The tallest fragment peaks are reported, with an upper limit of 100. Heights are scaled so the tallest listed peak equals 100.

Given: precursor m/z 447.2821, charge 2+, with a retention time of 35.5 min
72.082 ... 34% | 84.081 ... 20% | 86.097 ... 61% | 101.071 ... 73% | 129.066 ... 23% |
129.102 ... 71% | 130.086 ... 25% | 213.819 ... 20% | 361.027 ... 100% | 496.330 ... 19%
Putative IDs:
1. GAGVLHIVK, high, 90%
Modifications: none; Chemical formula: C41H72N12O10; Theoretical neutral mass: 892.5494 Da; Cleavages seen: 2 of 8; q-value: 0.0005; Observed mass: 892.550 Da
Ions assigned: y4 = 496.330 | b2 = 129.066 | y1-H2O = 129.102 | y1-NH3 = 130.086 | a2 = 101.071 | V immonium = 72.082 | K-NH3 immonium = 84.081 | L/I immonium = 86.097

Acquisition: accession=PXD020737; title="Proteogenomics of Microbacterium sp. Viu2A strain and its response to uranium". Material from Microbacterium sp. was analysed. Sample conditions: strain: Viu2A. Digestion was done with trypsin. The spectra were recorded on Q Exactive HF.